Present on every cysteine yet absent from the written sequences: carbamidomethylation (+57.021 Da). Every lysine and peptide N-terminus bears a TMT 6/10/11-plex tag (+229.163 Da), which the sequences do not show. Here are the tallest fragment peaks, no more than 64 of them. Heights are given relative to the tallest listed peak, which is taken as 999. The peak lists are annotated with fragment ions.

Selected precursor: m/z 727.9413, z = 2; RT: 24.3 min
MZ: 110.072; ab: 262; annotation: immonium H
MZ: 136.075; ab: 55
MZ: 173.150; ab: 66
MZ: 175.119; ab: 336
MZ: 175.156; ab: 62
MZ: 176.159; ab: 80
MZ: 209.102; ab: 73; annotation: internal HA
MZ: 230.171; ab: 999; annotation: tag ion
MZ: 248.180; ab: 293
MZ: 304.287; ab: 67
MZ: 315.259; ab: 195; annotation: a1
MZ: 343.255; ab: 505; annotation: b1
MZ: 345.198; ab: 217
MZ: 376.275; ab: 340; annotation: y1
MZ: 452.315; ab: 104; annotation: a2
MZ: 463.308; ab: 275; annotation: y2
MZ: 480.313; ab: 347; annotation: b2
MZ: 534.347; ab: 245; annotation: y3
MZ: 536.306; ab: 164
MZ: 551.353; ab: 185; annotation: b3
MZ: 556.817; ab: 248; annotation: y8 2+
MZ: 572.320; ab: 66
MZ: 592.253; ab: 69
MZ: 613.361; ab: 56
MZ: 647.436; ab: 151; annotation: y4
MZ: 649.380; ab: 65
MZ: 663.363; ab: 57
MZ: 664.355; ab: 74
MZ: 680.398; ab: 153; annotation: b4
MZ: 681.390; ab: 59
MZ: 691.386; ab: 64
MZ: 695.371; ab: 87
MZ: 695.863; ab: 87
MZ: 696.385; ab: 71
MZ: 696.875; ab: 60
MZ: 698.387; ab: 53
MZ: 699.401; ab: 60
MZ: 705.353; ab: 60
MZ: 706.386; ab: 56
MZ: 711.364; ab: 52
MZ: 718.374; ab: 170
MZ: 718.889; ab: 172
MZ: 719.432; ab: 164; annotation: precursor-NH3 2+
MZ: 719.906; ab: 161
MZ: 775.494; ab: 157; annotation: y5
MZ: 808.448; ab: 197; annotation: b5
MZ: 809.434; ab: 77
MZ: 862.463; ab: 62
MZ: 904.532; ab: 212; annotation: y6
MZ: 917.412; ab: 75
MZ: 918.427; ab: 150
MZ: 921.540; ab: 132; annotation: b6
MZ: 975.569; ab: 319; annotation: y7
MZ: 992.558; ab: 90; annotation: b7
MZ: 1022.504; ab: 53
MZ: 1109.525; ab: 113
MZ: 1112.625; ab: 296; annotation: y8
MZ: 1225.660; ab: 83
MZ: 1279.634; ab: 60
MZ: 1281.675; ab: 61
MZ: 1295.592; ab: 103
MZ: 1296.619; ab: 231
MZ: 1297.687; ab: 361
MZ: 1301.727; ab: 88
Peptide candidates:
#1 LHAEQLASK, 99%
Modifications: only the fixed ones; Formula: C59[13C]8H113N15[15N]2O18; Calculated monoisotopic mass: 1453.8659 Da; Error: +1.5 ppm; Source protein: Golgin subfamily A member 4 (Golga4, Q5U4E6); Position in protein: 530-538; Protein's organism: Rattus norvegicus

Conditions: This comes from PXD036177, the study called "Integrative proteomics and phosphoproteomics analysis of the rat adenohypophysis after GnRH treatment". Taxonomy: Rattus norvegicus. Sample conditions: material: adenohypophysis; multiplexed conditions: negative control and GnRH (gonadorelin) treated. Peptides were produced with trypsin as the protease. Tandem mass spectra were obtained on Q Exactive HF by means of HCD fragmentation.